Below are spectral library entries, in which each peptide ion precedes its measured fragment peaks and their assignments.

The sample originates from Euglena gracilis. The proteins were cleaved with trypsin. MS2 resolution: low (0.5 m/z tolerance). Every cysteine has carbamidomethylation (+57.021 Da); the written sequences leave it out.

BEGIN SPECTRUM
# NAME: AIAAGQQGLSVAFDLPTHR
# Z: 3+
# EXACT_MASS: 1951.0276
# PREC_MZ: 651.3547
# m/z|rel. int.|Annotation
256.13|25|b3
299.14|12|
328.13|16|
443.20|17|y7^2+
466.21|9|
481.19|10|y13^3+
482.21|9|
510.25|100|y4
511.25|16|y4 isotope
512.25|9|
513.22|9|
539.56|11|
561.26|9|
565.31|11|
577.75|9|
584.22|9|
589.01|9|
589.95|11|
600.22|14|
603.35|9|
620.84|10|
623.34|49|y5
624.34|24|y5 isotope
625.83|12|
626.30|24|
628.81|13|y11^2+
639.78|9|
643.27|9|
648.31|10|
656.83|11|
668.34|9|
695.33|10|
712.35|16|
712.59|9|
713.34|19|
721.37|9|y6-17 or y13^2+
730.36|10|
738.37|67|y6
739.37|19|y6 isotope
740.36|10|
757.77|10|
776.37|15|
813.41|15|y15^2+
813.89|11|
813.91|10|
815.92|11|
836.40|12|
848.94|16|y16^2+
849.42|14|
876.43|13|
883.44|11|
884.44|61|y17^2+
884.95|45|
885.45|89|y7
886.45|31|y7 isotope
892.39|9|
950.98|10|
952.02|11|
956.48|81|y8
957.48|55|y8 isotope
1055.55|11|y9
1142.59|23|y10
1143.58|13|y10 isotope
1440.78|9|y13
END SPECTRUM
Est. probability: 0.99